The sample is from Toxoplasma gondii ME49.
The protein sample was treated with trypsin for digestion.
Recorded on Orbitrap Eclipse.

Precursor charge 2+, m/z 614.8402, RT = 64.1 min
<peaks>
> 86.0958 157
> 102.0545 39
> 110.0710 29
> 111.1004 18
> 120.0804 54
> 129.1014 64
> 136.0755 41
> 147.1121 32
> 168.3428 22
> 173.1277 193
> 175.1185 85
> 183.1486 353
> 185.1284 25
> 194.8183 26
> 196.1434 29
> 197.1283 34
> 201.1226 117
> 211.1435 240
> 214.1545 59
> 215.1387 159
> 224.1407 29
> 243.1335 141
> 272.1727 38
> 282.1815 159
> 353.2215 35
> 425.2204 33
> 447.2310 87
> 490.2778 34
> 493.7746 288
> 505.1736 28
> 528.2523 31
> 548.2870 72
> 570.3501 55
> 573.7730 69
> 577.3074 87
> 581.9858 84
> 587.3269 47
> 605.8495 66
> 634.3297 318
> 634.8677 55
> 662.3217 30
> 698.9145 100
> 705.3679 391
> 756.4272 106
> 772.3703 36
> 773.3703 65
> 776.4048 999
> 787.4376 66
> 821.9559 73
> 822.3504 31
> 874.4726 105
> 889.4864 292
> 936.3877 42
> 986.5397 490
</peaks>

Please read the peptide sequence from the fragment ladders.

With m/z 614.8402 and charge 2+, the precursor has a neutral mass of 1227.666 Da.

y series, read from the C-terminus, beginning at water plus a proton (19.018):
y1 175.1185: +156.1007 = R
y2 272.1727: +97.0542 = P
y4 490.2778: +218.1051 = perhaps A + F (order unknown)
y5 577.3074: +87.0296 = S
y6 634.3297: +57.0223 = G
y7 705.3679: +71.0382 = A
y8 776.4048: +71.0369 = A
y9 889.4864: +113.0816 = L/I
y10 986.5397: +97.0533 = P
Interval from the last y ion to the full peptide (MH+): 242.13 = perhaps E + L/I, or K + N (order unknown)

These singly charged ions give only part of the sequence: <242.13>PLAAGS<218.1051>PR. Read L as L or I.

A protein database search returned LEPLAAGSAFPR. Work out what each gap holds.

242.13 Da is LE, whose residues add up to 242.127.
218.1051 Da is AF, whose residues add up to 218.106.
The peptide's calculated mass is 1227.661 Da.

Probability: 0.99
Ions assigned:
y1	175.1185
y2	272.1727
y4	490.2778
y5	577.3074
y6	634.3297
y7	705.3679
y8	776.4048
y9	889.4864
y10	986.5397
y10^2+	493.7746
b2	243.1335
a2	215.1387
int PL-CO	183.1486
int LA	185.1284
int PL	211.1435
int PLA	282.1815
Imm-L/I	86.0958
Imm-E	102.0545
Imm-F	120.0804